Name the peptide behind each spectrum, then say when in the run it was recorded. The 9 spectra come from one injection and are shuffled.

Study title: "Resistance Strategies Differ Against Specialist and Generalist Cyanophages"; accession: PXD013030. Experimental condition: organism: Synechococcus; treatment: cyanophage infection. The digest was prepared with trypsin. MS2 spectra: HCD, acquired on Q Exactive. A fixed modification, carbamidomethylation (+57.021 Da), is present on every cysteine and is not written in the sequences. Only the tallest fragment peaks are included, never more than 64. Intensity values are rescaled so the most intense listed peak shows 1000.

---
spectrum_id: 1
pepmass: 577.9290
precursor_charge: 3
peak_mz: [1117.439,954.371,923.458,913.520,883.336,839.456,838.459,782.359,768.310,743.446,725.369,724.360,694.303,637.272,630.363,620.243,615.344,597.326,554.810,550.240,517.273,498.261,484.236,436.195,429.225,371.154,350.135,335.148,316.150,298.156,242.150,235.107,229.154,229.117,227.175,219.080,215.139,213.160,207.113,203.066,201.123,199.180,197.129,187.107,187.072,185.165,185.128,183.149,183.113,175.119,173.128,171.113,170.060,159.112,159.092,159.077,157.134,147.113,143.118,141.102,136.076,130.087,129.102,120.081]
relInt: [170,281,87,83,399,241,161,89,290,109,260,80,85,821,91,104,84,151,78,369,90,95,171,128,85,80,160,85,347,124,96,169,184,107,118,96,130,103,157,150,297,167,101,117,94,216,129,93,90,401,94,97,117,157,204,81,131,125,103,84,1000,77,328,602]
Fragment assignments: 175.12 is y(1), 335.15 is y(2), 436.20 is y(3), 550.24 is y(4), 637.27 is y(5), 768.31 is y(6), 883.34 is y(7), 954.37 is y(8), 1117.44 is y(9), 203.07 is b(2), 316.15 is b(3), 620.24 is y(5)-NH3, 498.26 is b(5)-H2O, 597.33 is b(6)-H2O, 159.08 is internal-AD-CO, 159.11 is internal-SV-CO, 173.13 is internal-LS-CO, 183.11 is internal-LS-H2O, 187.07 is internal-AD, 187.11 is internal-SV, 199.18 is internal-LL-CO, 201.12 is internal-LS, 207.11 is internal-YA-CO, 219.08 is internal-MS, 227.18 is internal-LL, 229.12 is internal-DL, 235.11 is internal-YA, 350.14 is internal-YAD, 136.08 is immonium Y
Proposed peptides:
1. SDLLSVYADMSNTCR (0.99)
RT (min): 186.0

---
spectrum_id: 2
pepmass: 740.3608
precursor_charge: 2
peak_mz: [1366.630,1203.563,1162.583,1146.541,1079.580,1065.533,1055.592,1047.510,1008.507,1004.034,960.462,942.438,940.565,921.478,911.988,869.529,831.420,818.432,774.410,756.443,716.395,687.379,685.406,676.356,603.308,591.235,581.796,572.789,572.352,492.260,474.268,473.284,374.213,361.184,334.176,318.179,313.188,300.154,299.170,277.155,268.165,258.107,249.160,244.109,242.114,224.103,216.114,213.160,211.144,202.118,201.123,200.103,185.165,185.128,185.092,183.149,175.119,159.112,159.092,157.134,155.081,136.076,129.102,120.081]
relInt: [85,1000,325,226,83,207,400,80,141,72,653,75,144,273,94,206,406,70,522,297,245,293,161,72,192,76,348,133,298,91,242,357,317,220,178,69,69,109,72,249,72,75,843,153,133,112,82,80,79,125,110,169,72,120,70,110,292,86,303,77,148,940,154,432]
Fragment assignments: 175.12 is y(1), 361.18 is y(3), 474.27 is y(4), 603.31 is y(5), 716.40 is y(6), 831.42 is y(7), 960.46 is y(8), 1146.54 is y(9), 1203.56 is y(10), 1366.63 is y(11), 277.16 is b(2), 334.18 is b(3), 249.16 is a(2), 216.11 is internal-GW-CO, 244.11 is internal-GW, 300.15 is internal-ELG, 136.08 is immonium Y, 159.09 is immonium W
Proposed peptides:
1. LYGWEDLELGER (0.99)
RT (min): 191.5

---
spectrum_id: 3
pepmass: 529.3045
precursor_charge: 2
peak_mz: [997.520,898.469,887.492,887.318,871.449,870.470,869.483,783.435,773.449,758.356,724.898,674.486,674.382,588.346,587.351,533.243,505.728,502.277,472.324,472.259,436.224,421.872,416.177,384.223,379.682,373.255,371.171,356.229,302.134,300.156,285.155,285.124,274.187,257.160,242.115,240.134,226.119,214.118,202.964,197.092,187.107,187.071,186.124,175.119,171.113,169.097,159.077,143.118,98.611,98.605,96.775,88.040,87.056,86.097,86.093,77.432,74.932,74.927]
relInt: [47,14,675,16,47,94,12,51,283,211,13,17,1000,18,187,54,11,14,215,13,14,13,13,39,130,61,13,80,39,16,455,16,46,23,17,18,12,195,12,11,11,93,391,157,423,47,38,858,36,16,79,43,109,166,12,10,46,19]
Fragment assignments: 175.12 is y(1), 274.19 is y(2), 373.26 is y(3), 472.32 is y(4), 587.35 is y(5), 674.38 is y(6), 773.45 is y(7), 887.49 is y(8), 171.11 is b(2), 285.16 is b(3), 384.22 is b(4), 356.23 is y(3)-NH3, 869.48 is y(8)-H2O, 870.47 is y(8)-NH3, 143.12 is a(2), 257.16 is a(3), 169.10 is internal-VS-H2O, 186.12 is internal-VN-CO, 187.11 is internal-VS, 214.12 is internal-VN, 302.13 is internal-VSD, 416.18 is internal-NVSD, 87.06 is immonium N, 88.04 is immonium D
Proposed peptides:
1. AVNVSDVVVR (0.99)
RT (min): 116.5

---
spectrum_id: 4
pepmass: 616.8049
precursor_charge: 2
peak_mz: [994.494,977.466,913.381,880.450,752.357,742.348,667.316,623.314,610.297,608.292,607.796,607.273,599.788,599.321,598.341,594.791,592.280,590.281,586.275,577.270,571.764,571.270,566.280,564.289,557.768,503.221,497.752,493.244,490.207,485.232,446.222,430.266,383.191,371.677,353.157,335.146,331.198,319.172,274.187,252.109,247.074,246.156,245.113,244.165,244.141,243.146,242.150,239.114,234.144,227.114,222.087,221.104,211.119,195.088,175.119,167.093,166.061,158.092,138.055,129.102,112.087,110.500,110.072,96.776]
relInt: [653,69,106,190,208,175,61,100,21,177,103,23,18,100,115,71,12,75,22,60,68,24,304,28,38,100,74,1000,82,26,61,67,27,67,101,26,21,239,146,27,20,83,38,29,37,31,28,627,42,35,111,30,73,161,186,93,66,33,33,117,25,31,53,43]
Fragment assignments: 175.12 is y(1), 246.16 is y(2), 623.31 is y(5), 752.36 is y(6), 880.45 is y(7), 994.49 is y(8), 497.75 is y(8)(2+), 566.28 is y(9)(2+), 239.11 is b(2), 353.16 is b(3), 610.30 is b(5), 158.09 is y(1)-NH3, 977.47 is y(8)-NH3, 557.77 is y(9)-NH3(2+), 221.10 is b(2)-H2O, 335.15 is b(3)-H2O, 592.28 is b(5)-H2O, 211.12 is a(2), 607.80 is precursor-H2O(2+), 608.29 is precursor-NH3(2+), 243.15 is internal-NK, 252.11 is internal-HN, 110.07 is immonium H, 112.09 is immonium R-NH3
Proposed peptides:
1. THNKEETFAR (0.99)
RT (min): 50.4

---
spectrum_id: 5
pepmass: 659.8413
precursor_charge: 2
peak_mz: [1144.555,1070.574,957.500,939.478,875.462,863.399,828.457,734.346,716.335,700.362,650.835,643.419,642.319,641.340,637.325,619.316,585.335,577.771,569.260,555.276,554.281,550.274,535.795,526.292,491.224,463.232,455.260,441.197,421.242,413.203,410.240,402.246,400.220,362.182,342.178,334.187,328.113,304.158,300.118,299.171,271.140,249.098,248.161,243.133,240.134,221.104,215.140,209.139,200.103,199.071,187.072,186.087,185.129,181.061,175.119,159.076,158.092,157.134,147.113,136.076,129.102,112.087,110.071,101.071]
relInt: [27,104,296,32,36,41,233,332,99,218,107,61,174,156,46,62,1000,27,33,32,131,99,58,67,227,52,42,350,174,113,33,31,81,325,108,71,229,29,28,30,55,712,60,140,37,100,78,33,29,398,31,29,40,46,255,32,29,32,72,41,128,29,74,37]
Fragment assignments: 175.12 is y(1), 304.16 is y(2), 585.34 is y(5), 700.36 is y(6), 828.46 is y(7), 957.50 is y(8), 1070.57 is y(9), 535.80 is y(9)(2+), 249.10 is b(2), 362.18 is b(3), 491.22 is b(4), 619.32 is b(5), 734.35 is b(6), 1144.56 is b(10), 158.09 is y(1)-NH3, 400.22 is y(3)-NH3, 716.34 is b(6)-H2O, 221.10 is a(2), 334.19 is a(3), 463.23 is a(4), 650.84 is precursor-H2O(2+), 157.13 is internal-AL-CO, 185.13 is internal-AL, 215.14 is internal-IE-CO, 243.13 is internal-IE, 101.07 is immonium Q, 110.07 is immonium H, 112.09 is immonium R-NH3
Proposed peptides:
1. (-17.03)-QHIEKDPALER (0.99)
RT (min): 82.9

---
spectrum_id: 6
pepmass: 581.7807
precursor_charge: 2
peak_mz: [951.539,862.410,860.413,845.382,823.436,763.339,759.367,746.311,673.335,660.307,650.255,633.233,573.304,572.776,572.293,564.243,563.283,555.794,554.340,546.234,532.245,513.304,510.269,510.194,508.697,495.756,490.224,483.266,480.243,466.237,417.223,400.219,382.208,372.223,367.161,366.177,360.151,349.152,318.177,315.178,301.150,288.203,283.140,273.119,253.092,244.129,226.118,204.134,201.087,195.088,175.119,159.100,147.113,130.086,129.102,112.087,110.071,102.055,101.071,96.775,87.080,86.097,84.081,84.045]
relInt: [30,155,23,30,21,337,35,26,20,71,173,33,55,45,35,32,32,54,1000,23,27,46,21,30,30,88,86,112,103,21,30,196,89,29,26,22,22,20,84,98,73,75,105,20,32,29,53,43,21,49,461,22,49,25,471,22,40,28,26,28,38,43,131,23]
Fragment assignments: 147.11 is y(1), 204.13 is y(2), 318.18 is y(3), 490.22 is y(5), 650.26 is y(6), 763.34 is y(7), 862.41 is y(8), 495.76 is y(9)(2+), 301.15 is b(3), 400.22 is b(4), 513.30 is b(5), 673.34 is b(6), 845.38 is b(8), 129.10 is y(1)-H2O, 130.09 is y(1)-NH3, 633.23 is y(6)-NH3, 746.31 is y(7)-NH3, 283.14 is b(3)-H2O, 382.21 is b(4)-H2O, 372.22 is a(4), 572.78 is precursor-H2O(2+), 84.08 is immonium K-NH3, 86.10 is immonium L/I
Proposed peptides:
1. GDKVLCGDNGK (0.99)
RT (min): 51.8

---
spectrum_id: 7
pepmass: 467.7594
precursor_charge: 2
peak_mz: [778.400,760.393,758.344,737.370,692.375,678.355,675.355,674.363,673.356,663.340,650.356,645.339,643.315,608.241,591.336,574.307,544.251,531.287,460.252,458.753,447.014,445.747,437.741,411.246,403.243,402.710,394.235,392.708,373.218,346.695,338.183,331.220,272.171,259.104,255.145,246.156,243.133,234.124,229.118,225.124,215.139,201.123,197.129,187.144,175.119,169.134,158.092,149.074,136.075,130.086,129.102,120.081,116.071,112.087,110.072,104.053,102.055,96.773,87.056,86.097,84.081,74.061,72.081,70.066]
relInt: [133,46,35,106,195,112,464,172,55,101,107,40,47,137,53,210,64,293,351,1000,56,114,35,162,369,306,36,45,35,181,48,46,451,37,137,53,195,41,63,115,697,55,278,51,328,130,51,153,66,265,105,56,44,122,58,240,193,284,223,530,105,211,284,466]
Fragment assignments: 175.12 is y(1), 272.17 is y(2), 591.34 is y(4), 692.38 is y(5), 346.70 is y(5)(2+), 403.24 is y(6)(2+), 243.13 is b(2), 663.34 is b(5), 760.39 is b(6), 158.09 is y(1)-NH3, 255.15 is y(2)-NH3, 411.25 is y(3)-NH3, 574.31 is y(4)-NH3, 674.36 is y(5)-H2O, 675.36 is y(5)-NH3, 338.18 is y(5)-NH3(2+), 394.24 is y(6)-H2O(2+), 225.12 is b(2)-H2O, 645.34 is b(5)-H2O, 102.06 is a(1), 215.14 is a(2), 458.75 is precursor-H2O(2+), 70.07 is immonium P, 74.06 is immonium T, 86.10 is immonium L/I, 112.09 is immonium R-NH3, 136.08 is immonium Y
Proposed peptides:
1. ELTYRPR (0.90)
RT (min): 65.8

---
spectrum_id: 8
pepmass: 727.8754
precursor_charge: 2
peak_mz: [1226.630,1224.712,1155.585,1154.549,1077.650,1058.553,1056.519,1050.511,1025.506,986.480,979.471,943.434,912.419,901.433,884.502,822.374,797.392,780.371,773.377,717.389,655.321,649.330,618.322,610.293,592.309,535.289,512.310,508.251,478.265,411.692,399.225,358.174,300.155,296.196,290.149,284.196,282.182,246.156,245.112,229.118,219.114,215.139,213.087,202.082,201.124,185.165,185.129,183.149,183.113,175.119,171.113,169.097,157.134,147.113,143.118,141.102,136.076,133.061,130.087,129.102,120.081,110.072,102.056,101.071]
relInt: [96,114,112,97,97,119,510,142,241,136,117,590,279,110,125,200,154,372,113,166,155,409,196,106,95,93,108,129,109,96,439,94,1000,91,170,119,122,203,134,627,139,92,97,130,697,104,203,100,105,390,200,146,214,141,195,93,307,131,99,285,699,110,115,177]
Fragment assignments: 147.11 is y(1), 478.27 is y(4), 535.29 is y(5), 592.31 is y(6), 649.33 is y(7), 780.37 is y(8), 943.43 is y(9), 1056.52 is y(10), 1155.59 is y(11), 1226.63 is y(12), 229.12 is b(2), 300.16 is b(3), 399.23 is b(4), 512.31 is b(5), 129.10 is y(1)-H2O, 130.09 is y(1)-NH3, 201.12 is a(2), 143.12 is internal-AV-CO, 157.13 is internal-IA-CO, 171.11 is internal-AV, 185.13 is internal-IA, 284.20 is internal-IAV, 136.08 is immonium Y
Proposed peptides:
1. DIAVLYMGGGPYAK (0.99)
RT (min): 175.5

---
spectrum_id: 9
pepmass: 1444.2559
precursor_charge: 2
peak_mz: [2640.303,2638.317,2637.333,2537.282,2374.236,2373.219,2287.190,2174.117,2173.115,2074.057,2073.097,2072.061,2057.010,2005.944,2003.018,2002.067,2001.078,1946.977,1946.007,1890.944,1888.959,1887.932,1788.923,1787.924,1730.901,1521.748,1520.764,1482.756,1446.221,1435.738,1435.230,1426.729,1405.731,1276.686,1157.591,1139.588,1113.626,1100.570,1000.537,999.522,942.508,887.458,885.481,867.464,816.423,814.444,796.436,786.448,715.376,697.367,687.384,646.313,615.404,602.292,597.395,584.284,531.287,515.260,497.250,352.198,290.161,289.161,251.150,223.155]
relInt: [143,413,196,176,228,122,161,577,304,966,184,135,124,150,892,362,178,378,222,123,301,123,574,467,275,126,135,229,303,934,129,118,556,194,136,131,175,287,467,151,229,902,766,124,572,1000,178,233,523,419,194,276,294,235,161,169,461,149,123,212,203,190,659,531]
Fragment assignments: 289.16 is y(2), 531.29 is y(4), 646.31 is y(5), 816.42 is y(7), 887.46 is y(8), 1000.54 is y(9), 1113.63 is y(10), 1276.69 is y(11), 1405.73 is y(12), 1520.76 is y(13), 1730.90 is y(15), 1787.92 is y(16), 1888.96 is y(17), 2003.02 is y(19), 2074.06 is y(20), 2173.12 is y(21), 2373.22 is y(23), 2637.33 is y(25), 251.15 is b(2), 352.20 is b(3), 515.26 is b(4), 602.29 is b(5), 715.38 is b(6), 814.44 is b(7), 885.48 is b(8), 942.51 is b(9), 999.52 is b(10), 1100.57 is b(11), 1157.59 is b(12), 1482.76 is b(15), 1887.93 is b(18), 2072.06 is b(20), 2057.01 is y(20)-NH3, 497.25 is b(4)-H2O, 584.28 is b(5)-H2O, 697.37 is b(6)-H2O, 796.44 is b(7)-H2O, 867.46 is b(8)-H2O, 1139.59 is b(12)-H2O, 223.16 is a(2), 687.38 is a(6), 786.45 is a(7), 1435.23 is precursor-H2O(2+), 1435.74 is precursor-NH3(2+), 1788.92 is y(16) 13C, 2174.12 is y(21) 13C, 2374.24 is y(23) 13C, 2638.32 is y(25) 13C
Proposed peptides:
1. HITYSLVAGGTGPLDEYLIAGLDEINR (0.99)
RT (min): 230.8